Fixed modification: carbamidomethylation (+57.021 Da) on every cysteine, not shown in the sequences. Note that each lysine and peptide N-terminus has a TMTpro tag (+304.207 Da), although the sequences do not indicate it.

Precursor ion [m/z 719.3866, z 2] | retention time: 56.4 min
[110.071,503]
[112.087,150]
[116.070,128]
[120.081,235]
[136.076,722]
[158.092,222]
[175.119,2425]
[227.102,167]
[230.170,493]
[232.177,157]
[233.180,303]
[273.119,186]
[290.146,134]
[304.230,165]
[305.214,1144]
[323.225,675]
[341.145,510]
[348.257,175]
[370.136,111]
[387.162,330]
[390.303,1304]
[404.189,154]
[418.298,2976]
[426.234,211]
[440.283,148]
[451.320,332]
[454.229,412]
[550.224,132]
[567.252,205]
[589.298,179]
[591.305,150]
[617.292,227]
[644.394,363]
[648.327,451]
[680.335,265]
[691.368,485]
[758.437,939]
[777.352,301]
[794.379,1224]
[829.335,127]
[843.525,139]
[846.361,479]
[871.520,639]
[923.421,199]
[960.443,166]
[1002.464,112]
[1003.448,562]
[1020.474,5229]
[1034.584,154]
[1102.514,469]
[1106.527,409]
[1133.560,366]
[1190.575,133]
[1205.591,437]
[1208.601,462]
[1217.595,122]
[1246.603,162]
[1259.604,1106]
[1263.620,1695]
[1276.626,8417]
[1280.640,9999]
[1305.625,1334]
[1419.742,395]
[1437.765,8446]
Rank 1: LPENLYNDR
Confidence in the match: almost certain, 99%
Cleavages seen: 8 of 8
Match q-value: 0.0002
Order taken from the database: none
Marked peaks:
112.087,imm. R-NH3
136.076,imm. Y
158.092,y(1)-NH3
175.119,y(1)
273.119,y(2)-NH3
290.146,y(2)
305.214,intact tag
341.145,PEN internal
387.162,y(3)-NH3
390.303,a(1)
404.189,y(3)
418.298,b(1)
454.229,PENL internal
550.224,y(4)-NH3
567.252,y(4)
617.292,PENLY internal
644.394,b(3)
680.335,y(5)
758.437,b(4)
777.352,y(6)-NH3
794.379,y(6)
843.525,a(5)
871.520,b(5)
923.421,y(7)
1002.464,y(8)-H2O
1003.448,y(8)-NH3
1020.474,y(8)
1034.584,b(6)
1437.765,p

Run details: The biological source of the sample is Rattus norvegicus. The sample: material: hippocampus; time: aged (70 weeks old at start); tmt mix: ethanol gavage and water gavage rats; fraction: 23. Proteins were proteolysed with trypsin. Tandem mass spectra were obtained on Q Exactive HF.